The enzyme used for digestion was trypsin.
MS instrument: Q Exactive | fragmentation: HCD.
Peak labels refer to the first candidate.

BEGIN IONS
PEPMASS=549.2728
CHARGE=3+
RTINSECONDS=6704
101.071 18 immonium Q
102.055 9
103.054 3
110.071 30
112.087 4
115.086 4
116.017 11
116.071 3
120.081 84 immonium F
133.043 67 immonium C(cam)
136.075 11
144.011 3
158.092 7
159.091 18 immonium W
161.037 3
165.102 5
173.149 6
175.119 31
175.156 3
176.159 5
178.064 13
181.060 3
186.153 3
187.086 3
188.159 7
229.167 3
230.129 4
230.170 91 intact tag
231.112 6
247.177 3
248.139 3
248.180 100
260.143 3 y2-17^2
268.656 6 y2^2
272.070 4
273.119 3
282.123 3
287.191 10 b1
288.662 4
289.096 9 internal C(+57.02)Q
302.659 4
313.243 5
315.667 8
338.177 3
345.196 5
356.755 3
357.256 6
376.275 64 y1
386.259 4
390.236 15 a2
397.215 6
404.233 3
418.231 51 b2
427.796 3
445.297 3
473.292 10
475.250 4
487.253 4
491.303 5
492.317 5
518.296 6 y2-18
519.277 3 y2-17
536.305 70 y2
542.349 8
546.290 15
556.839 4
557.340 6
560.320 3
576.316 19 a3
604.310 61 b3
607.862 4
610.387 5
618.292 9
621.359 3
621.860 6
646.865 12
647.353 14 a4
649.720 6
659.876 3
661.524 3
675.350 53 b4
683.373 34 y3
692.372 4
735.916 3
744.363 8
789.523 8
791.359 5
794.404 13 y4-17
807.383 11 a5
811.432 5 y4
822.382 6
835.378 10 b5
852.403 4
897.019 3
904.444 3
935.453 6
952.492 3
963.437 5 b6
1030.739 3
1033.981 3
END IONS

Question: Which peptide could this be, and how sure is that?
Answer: (+229.16)-GMWAC(+57.02)QFC(+57.02)K(+229.16)
Estimated confidence: 0.99
Close rivals: nothing close

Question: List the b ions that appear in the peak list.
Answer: b1, b2, b3, b4, b5 and b6.